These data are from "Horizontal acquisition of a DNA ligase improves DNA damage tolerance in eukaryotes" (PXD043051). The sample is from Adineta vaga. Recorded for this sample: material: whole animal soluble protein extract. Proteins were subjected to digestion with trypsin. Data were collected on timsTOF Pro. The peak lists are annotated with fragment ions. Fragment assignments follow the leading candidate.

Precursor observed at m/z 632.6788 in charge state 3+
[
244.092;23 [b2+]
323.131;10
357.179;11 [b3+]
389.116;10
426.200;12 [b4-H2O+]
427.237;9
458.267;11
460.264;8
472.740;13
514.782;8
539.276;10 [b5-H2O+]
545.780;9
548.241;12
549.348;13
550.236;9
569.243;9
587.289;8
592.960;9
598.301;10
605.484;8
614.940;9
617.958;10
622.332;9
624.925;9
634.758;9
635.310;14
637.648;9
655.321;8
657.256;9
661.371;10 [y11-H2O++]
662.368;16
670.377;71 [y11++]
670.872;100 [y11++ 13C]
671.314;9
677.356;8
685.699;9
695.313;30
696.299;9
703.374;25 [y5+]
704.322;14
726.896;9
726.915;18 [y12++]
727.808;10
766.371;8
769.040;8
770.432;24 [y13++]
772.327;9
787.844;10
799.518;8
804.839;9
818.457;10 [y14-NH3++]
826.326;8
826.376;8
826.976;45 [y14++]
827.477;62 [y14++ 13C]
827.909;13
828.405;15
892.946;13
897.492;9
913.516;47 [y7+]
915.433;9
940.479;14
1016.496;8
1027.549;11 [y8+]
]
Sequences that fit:
* NEISIPSKNPLEQWLK: probable, 90%
Modified residues: none
Molecular formula: C86H138N22O26
Calculated mass: 1895.0153 Da
Explained intensity: 49%
Cleavages seen: 7 of 15
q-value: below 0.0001
Order taken from the database: N1-E2, P6-K8, P10-L11, E12-K16